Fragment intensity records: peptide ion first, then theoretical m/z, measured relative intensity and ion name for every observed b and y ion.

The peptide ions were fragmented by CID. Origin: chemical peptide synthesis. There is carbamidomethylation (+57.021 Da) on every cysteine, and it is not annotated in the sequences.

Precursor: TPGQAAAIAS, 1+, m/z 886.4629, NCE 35
710.383 999 b8
781.420 639 b9
597.299 200 b7
455.225 50 b5
526.262 50 b6
384.188 30 b4
688.362 30 y8
785.415 20 y9
631.341 10 y7

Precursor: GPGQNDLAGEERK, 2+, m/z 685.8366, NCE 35
802.442 999 y7
608.799 749 y11²⁺
618.321 624 y5
569.231 500 b6
657.326 500 y12²⁺
1031.512 437 y9
612.784 375 b12²⁺
432.257 343 y3
561.299 312 y4
917.469 281 y8
303.214 187 y2
580.289 156 y10²⁺
753.353 156 b8
939.417 156 b10
1216.592 156 y11
340.162 125 b4
454.204 94 b5
516.259 94 y9²⁺
1068.459 94 b11
689.358 62 y6
1159.570 62 y10
401.725 31 y7²⁺
810.374 31 b9

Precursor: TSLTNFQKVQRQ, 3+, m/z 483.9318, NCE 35
631.354 999 y10²⁺
574.812 230 y9²⁺
674.870 90 y11²⁺
189.087 50 b2
524.288 50 y8²⁺
467.267 30 y7²⁺
329.703 20 y5²⁺
431.236 20 y3
652.359 20 b11²⁺
393.733 10 y6²⁺
530.305 10 y4

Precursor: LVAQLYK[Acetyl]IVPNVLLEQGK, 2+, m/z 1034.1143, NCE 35
997.568 999 y9
1096.636 470 y10
1070.661 380 b9
971.592 350 b8
1209.720 210 y11
858.508 200 b7
1379.826 190 y12
1542.889 110 y13
1380.825 80 b12
687.404 60 y6
688.403 50 b6
574.320 40 y5
690.417 40 y12²⁺
977.572 40 y17²⁺
461.235 30 y4
525.340 30 b5
786.472 30 y7
892.519 30 y15²⁺
900.515 30 y8
928.038 30 y16²⁺
1493.909 30 b13
1606.993 30 b14
1655.973 30 y14
332.193 20 y3
412.255 20 b4
747.458 20 b13²⁺
868.521 20 b15²⁺
961.062 20 b17²⁺
1736.036 20 b15
771.948 10 y13²⁺
932.551 10 b16²⁺
1864.094 10 b16

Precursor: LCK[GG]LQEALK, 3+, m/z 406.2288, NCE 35
460.277 999 y4
552.298 939 y8²⁺
472.282 709 y7²⁺
588.335 509 y5
315.176 440 b4²⁺
379.205 320 b5²⁺
331.234 270 y3
274.122 240 b2
443.726 240 b6²⁺
294.671 130 y5²⁺
629.344 130 b4
351.213 120 y6²⁺
516.260 120 b3
479.245 110 b7²⁺
535.787 90 b8²⁺
147.113 80 y1
258.634 70 b3²⁺
260.197 70 y2
701.419 50 y6
130.602 40 y2²⁺
230.642 30 y4²⁺
757.403 30 b5
957.482 20 b7

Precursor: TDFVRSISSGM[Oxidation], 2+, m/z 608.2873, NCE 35
819.436 999 b7
397.139 430 y4
906.468 410 b8
500.250 350 y9²⁺
753.356 250 y7
619.320 180 b5
993.500 180 b9
1050.521 170 b10
310.107 130 y3
852.424 130 y8
999.493 130 y9
223.075 110 y2
364.150 100 b3
597.255 100 y6
463.219 80 b4
510.223 70 y5
706.352 70 b6
217.082 40 b2
525.764 30 b10²⁺
426.716 20 y8²⁺
497.254 20 b9²⁺
410.222 10 b7²⁺

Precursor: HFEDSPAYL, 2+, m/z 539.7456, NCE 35
474.198 999 b8²⁺
784.326 400 b7
947.389 150 b8
295.165 90 y2
616.236 70 b5
463.255 60 y4
392.667 50 b7²⁺

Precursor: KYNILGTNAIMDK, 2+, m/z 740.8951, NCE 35
962.498 999 y9
849.413 809 y8
519.293 729 b4
1075.582 659 y10
632.377 490 b5
406.208 220 b3
1088.610 180 b10
393.180 140 y3
689.398 100 b6
691.344 90 y6
792.392 90 y7
1219.650 60 b11
1334.677 60 b12
262.140 50 y2
506.264 50 y4
975.526 50 b9
577.301 40 y5
667.842 40 b12²⁺
676.848 40 y12²⁺
790.446 40 b7
904.489 30 b8
595.316 20 y11²⁺
610.329 20 b11²⁺
292.166 10 b2
538.294 10 y10²⁺
544.809 10 b10²⁺

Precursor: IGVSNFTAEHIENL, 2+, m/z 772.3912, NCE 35
706.844 999 b13²⁺
754.373 579 y6
926.458 200 y8
1298.638 180 b12
715.849 170 y13²⁺
649.822 130 b12²⁺
1169.595 120 b11
625.330 110 y5
825.410 110 y7
1274.601 100 y11
1073.526 90 y9
1056.511 80 b10
585.301 60 b11²⁺
1187.569 60 y10
246.145 40 y2
357.213 40 b4
471.256 40 b5
528.759 40 b10²⁺
719.372 40 b7
594.288 30 y10²⁺
618.325 30 b6
637.804 30 y11²⁺
687.338 30 y12²⁺
919.452 30 b9
488.271 20 y4
790.409 20 b8
375.187 10 y3

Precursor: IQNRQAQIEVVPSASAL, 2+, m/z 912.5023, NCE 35
1279.712 999 b11
545.293 549 y6
1180.643 250 b10
644.361 170 y7
846.955 120 b16²⁺
952.532 110 b8
872.472 60 y9
640.353 50 b5
811.436 50 b15²⁺
1081.575 50 b9
767.920 40 b14²⁺
839.448 40 b7
590.825 30 b10²⁺
711.390 30 b6
743.430 20 y8
985.556 20 y10
1113.615 10 y11

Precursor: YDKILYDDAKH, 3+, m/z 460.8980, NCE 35
609.312 999 y10²⁺
585.263 678 y5
551.798 630 y9²⁺
633.361 535 b5
374.667 428 y6²⁺
748.326 392 y6
156.077 333 y1
279.098 321 b2
235.622 262 y4²⁺
470.236 262 y4
355.209 238 y3
431.209 238 y7²⁺
520.277 214 b4
487.751 202 y8²⁺
293.135 155 y5²⁺
178.108 143 y3²⁺
613.309 143 b10²⁺
407.193 131 b3
796.424 107 b6
1097.515 95 b9
284.172 83 y2
398.716 83 b6²⁺
911.451 83 b7
513.743 71 b8²⁺
861.410 71 y7
1026.478 71 b8
549.261 36 b9²⁺
974.494 36 y8
317.184 24 b5²⁺
260.642 12 b4²⁺
456.229 12 b7²⁺

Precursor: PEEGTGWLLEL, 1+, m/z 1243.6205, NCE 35
1112.526 999 b10
983.483 549 b9
870.399 420 b8
757.315 350 b7
413.167 80 b4
514.214 70 b5
571.236 40 b6
673.392 40 y5
888.483 40 y8
1017.525 40 y9
356.145 30 b3
831.461 30 y7
487.313 20 y4
730.413 20 y6

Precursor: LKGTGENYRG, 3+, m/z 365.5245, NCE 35
509.247 999 y4
293.663 889 b6²⁺
395.204 639 y3
491.241 589 y9²⁺
255.127 480 y4²⁺
427.194 480 y8²⁺
350.685 330 b7²⁺
510.267 290 b9²⁺
242.186 270 b2
586.320 250 b6
348.159 240 y6²⁺
457.277 130 b5
232.140 120 y2
400.255 80 b4
319.648 70 y5²⁺
198.106 60 y3²⁺
229.142 40 b5²⁺
432.217 40 b8²⁺
695.311 30 y6
299.208 20 b3
398.683 20 y7²⁺
638.289 20 y5
700.362 20 b7

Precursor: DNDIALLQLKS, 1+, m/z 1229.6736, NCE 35
996.536 999 b9
1114.647 539 y10
755.393 430 b7
883.452 420 b8
642.309 400 b6
885.577 370 y8
588.372 210 y5
772.493 200 y7
701.456 170 y6
458.188 150 b4
529.225 130 b5
475.287 120 y4
1124.631 120 b10
1000.604 80 y9